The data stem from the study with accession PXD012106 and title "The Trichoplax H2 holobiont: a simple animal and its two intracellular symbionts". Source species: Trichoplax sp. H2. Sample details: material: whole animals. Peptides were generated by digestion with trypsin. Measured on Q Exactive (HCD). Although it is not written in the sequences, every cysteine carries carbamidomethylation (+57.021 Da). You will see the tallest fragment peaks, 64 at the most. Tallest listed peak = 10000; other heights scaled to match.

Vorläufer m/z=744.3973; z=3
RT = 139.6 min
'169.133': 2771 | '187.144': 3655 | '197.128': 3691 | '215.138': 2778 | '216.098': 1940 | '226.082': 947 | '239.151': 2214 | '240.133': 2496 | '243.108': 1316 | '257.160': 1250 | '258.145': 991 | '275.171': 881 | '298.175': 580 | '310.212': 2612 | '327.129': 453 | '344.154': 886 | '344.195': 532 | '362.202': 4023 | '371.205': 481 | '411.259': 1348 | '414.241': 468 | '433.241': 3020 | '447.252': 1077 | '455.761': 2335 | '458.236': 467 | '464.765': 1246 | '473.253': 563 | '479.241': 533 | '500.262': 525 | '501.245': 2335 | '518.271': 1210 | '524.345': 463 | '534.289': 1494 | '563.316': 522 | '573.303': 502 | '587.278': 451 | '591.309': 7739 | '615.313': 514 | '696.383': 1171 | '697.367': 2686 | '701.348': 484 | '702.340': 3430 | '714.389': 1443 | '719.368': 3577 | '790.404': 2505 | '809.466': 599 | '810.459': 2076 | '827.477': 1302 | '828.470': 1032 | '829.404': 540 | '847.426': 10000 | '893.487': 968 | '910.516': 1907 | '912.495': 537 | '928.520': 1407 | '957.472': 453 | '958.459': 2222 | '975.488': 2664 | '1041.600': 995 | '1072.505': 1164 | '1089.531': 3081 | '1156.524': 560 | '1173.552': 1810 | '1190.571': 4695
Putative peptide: QKNFPVITITNQGAQGTASQK
ID confidence: 99%
Calculated mass: 2230.1706 Da
Precursor mass error: -0.2 ppm
Intensity explained: 94%
Bond coverage: 18 of 20
From protein: Aminopeptidase (TRIADDRAFT_36517, B3S7T8)
Neutral mass: 2230.170 Da
Stretches of unproven order: Q1-K2, Q20-K21
Fragment assignments:
- 169.13: int PV-CO
- 187.14: int IT-CO
- 197.13: int PV
- 215.14: int IT
- 216.10: int TN
- 239.15: b(2)-H2O+
- 240.13: b(2)-NH3+
- 243.11: int NQ
- 257.16: b(2)+
- 258.15: y(2)-NH3+
- 275.17: y(2)+
- 310.21: int PVI
- 344.15: int TNQ
- 344.20: y(3)-H2O+
- 362.20: y(3)+
- 371.21: b(3)+
- 411.26: int PVIT
- 414.24: b(7)++
- 433.24: y(4)+
- 455.76: b(8)-H2O++
- 458.24: int NFPV
- 464.77: b(8)++
- 479.24: y(10)-H2O++
- 500.26: b(4)-H2O+
- 501.25: b(4)-NH3+
- 518.27: b(4)+
- 524.35: int PVITI
- 534.29: y(5)+
- 563.32: b(10)-NH3++
- 573.30: y(6)-H2O+
- 587.28: y(12)-NH3++
- 591.31: y(6)+
- 615.31: b(5)+
- 696.38: b(6)-H2O+
- 697.37: b(6)-NH3+
- 701.35: y(7)-H2O+
- 702.34: y(7)-NH3+
- 714.39: b(6)+
- 719.37: y(7)+
- 790.40: y(8)+
- 809.47: b(7)-H2O+
- 810.46: b(7)-NH3+
- 827.48: b(7)+
- 829.40: y(9)-H2O+
- 847.43: y(9)+
- 910.52: b(8)-H2O+
- 928.52: b(8)+
- 957.47: y(10)-H2O+
- 958.46: y(10)-NH3+
- 975.49: y(10)+
- 1041.60: b(9)+
- 1072.51: y(11)-NH3+
- 1089.53: y(11)+
- 1173.55: y(12)-NH3+
- 1190.57: y(12)+